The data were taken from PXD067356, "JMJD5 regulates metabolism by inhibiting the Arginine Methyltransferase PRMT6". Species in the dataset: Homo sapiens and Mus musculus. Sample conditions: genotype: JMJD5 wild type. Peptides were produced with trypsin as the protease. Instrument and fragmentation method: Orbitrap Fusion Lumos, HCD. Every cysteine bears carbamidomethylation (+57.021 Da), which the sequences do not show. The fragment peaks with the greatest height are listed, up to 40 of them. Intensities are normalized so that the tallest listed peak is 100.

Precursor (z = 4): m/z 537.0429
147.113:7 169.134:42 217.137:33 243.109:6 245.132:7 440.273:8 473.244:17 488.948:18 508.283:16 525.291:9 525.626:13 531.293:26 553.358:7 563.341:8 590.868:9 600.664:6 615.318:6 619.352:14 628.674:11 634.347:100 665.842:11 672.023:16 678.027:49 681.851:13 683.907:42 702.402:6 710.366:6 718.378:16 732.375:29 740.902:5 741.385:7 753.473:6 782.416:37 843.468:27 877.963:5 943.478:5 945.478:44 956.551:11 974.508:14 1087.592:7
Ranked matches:
  LMTVRTITGNIYYARSGTK (99%)
Modifications: none | Chemical formula: C94H157N27O28S | Mass error: +0.6 ppm | Intensity explained: 51% | Bonds covered: 11 of 18 | Residues the ladder does not order: V4-T6, G9-N10, A14-T18
Fragment assignments: 147.113 y1, 217.137 a2, 245.132 b2, 473.244 y8++, 531.293 y5-NH3, 600.664 y16+++, 615.318 y11++, 619.352 y6, 634.347 y17+++, 665.842 y12++, 678.027 y18+++, 702.402 b6, 782.416 y7, 945.478 y8, 1087.592 b10